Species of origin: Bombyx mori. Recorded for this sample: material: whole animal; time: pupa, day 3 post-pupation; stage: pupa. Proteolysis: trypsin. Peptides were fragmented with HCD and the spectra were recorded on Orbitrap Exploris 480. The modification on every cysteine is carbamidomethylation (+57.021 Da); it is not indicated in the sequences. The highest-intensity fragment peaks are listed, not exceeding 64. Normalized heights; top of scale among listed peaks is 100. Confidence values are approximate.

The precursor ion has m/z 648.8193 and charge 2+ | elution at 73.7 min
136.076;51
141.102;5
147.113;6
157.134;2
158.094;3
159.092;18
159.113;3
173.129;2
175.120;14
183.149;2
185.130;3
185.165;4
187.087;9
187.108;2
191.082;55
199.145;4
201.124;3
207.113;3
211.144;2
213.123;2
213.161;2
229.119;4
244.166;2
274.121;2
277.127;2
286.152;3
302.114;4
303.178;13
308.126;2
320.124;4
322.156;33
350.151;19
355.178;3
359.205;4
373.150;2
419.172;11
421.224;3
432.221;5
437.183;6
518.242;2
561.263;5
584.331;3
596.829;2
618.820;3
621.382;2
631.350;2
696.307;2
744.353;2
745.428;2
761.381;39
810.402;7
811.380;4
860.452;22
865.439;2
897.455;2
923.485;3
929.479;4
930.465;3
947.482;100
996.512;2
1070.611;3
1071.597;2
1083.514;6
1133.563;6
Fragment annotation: y8 = 947.482; immonium Y = 136.076; y6 = 761.381; a2 = 322.156; y7 = 860.452; b2 = 350.151; immonium W = 159.092; y1 = 175.120; y2 = 303.178; b3-H2O = 419.172; y9 = 1133.563; b3 = 437.183; y3 = 432.221; y4 = 561.263; y8-H2O = 929.479; int. VL-CO = 185.165; int. LS = 201.124; y2-NH3 = 286.152; int. SV-CO = 159.113; y1-NH3 = 158.094; int. SV = 187.108; int. LS-CO = 173.129; int. WS = 274.121; int. VL = 213.161; b4-H2O = 518.242; y6-NH3 = 744.353
Match: YWSVLSEEQR
Confidence: 90%
Mods: none; Chemical formula: C58H85N15O19; Calculated mass: 1295.6146 Da; Bonds covered: 8 of 9; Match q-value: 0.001; Source protein: UDP-N-acetylglucosamine diphosphorylase (101746744, A0A089PRC4); Location: 20-29; Species: Bombyx mori; Observed mass: 1295.624 Da; Residues whose order the peaks leave open: L5-S6